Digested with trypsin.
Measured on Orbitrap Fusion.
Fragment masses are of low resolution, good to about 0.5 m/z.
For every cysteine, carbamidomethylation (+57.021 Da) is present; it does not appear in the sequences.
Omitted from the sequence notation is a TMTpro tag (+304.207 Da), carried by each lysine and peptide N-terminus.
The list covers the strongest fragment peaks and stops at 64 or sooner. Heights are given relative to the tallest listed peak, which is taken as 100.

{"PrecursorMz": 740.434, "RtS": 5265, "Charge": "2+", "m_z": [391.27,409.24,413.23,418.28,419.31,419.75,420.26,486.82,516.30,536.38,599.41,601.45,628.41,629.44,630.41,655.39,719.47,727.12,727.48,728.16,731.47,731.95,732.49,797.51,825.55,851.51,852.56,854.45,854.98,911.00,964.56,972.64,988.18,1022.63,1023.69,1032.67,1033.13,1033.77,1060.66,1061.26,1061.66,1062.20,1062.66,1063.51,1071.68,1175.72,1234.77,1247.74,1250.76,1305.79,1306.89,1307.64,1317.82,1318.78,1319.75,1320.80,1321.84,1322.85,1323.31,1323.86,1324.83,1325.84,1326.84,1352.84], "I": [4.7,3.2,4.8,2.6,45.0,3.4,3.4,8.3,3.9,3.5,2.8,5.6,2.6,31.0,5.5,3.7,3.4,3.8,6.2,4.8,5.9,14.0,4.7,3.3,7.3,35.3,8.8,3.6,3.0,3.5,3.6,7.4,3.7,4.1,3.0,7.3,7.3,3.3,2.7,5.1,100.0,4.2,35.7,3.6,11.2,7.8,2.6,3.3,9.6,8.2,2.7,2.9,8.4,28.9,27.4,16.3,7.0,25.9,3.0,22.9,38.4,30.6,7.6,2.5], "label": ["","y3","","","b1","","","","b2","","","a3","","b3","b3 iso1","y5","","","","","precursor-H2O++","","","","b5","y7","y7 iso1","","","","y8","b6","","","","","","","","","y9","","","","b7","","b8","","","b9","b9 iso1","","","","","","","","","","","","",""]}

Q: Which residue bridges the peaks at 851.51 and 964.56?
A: Difference 113.05, in line with leucine or isoleucine (L/I) (residue mass 113.08).

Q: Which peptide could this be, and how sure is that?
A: NPLPVFVYAR (almost certain, 99%)